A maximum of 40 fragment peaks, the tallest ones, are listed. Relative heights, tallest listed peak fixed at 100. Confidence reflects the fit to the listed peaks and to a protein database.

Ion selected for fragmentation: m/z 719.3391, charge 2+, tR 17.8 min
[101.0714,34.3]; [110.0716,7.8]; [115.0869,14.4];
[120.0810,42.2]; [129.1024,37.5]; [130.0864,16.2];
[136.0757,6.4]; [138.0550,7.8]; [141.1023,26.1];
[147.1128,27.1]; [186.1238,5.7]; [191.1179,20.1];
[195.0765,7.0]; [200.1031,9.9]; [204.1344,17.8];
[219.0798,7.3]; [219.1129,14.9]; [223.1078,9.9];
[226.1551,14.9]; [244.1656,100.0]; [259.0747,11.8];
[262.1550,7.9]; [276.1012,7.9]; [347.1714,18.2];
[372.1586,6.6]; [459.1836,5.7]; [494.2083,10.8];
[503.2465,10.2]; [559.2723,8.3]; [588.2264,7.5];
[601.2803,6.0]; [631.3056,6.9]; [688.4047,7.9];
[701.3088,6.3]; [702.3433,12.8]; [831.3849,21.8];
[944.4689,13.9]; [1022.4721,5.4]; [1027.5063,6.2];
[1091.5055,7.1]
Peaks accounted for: {"147.1128": "y1", "244.1656": "y2", "503.2465": "y5", "631.3056": "y6", "702.3433": "y7", "831.3849": "y8", "944.4689": "y9", "1091.5055": "y10", "219.1129": "b2", "347.1714": "b3", "494.2083": "b4", "129.1024": "y1-18", "130.0864": "y1-17", "226.1551": "y2-18", "1027.5063": "y10-64", "601.2803": "y11-18^2", "191.1179": "a2", "200.1031": "internal-AQ", "276.1012": "internal-QM[+15.9949]", "101.0714": "imm Q", "120.0810": "imm F"}
Match: FAQM[+15.9949]IEAQSGDPK - 99%
Mass error: +2.1 ppm; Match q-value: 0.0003; Source protein: thymidine phosphorylase (pdp, B5Y8P2); Position in protein: 303-315; Species: Coprothermobacter proteolyticus

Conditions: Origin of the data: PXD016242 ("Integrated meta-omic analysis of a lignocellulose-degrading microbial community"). The sample: organism: SEM1b microbial consortium (Ruminiclostridium thermocellum, Coprothermobacter proteolyticus, Methanothermobacter thermautotrophicus and others); material: cells from culture; medium: spruce cellulose medium; time: 23 h. The digesting enzyme was trypsin. Note that the data were acquired on Q Exactive with HCD fragmentation.